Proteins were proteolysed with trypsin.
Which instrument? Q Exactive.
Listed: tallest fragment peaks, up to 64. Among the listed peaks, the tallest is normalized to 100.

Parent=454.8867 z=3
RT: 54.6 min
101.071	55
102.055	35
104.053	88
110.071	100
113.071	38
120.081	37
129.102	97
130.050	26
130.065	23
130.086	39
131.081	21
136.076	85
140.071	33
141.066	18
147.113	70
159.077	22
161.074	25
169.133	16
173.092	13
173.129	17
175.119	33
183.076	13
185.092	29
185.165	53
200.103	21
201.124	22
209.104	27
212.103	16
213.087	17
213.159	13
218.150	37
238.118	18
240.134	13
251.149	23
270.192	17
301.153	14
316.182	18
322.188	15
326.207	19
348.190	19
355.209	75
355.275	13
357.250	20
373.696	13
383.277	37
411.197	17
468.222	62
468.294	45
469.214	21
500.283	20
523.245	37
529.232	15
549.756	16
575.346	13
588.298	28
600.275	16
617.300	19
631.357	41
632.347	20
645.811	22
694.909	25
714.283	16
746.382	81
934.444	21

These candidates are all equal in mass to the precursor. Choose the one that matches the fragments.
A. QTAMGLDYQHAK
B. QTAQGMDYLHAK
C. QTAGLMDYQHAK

Option B, QTAQGMDYLHAK.

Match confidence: 99%
Explained peaks: immonium H = 110.071; y1-H2O+ = 129.102; immonium M = 104.053; immonium Y = 136.076; y6+ = 746.382; y3+ = 355.209; y1+ = 147.113; b5-H2O+ = 468.222; a1+ = 101.071; y4+ = 468.294; y5+ = 631.357; y1-NH3+ = 130.086; y2+ = 218.150; y9-NH3++ = 523.245; HA internal = 209.104; LH internal = 251.149; y2-NH3+ = 201.124; y8+ = 934.444; AQ internal = 200.103; y5++ = 316.182; b2-NH3+ = 213.087; b4-H2O+ = 411.197; b7-H2O+ = 714.283; b2-H2O+ = 212.103; LHA internal = 322.188; b3+ = 301.153; y6++ = 373.696; TA internal = 173.092